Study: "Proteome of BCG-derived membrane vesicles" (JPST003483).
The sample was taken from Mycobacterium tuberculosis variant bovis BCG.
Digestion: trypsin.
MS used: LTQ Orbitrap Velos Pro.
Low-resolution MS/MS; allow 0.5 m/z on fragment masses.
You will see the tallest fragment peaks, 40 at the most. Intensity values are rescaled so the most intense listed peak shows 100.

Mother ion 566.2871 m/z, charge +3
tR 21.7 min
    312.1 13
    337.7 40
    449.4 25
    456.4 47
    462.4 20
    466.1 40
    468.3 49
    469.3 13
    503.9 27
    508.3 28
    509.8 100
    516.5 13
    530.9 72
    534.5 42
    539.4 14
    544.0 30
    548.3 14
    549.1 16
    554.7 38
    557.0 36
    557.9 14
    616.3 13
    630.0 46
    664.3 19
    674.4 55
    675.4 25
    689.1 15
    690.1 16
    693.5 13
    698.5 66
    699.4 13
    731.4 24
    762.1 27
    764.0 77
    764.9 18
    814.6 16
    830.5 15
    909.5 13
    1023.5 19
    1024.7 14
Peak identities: y2 at 312.1, y3 at 449.4, y5 at 674.4, y5(2+) at 337.7, y9(2+) at 516.5, y11(2+) at 630.0, y12(2+) at 698.5, y13(2+) at 764.0, y13(3+) at 509.8, b9 at 909.5, b10 at 1023.5, b13(2+) at 693.5, b14(2+) at 762.1, y8(2+) or y12(3+) at 466.1, y5+i at 675.4, b10+i at 1024.7
Peptide matches:
1. GIMHNLTAANPQHHR, 99%
Mods: none; Formula: C71H113N27O20S; Theoretical neutral mass: 1695.8376 Da; Precursor mass error: +1.1 ppm; Bond coverage: 9 of 14; Species: Mycobacterium tuberculosis; Residues whose order the peaks leave open: G1-I2, N5-L6, T7-A9, P11-Q12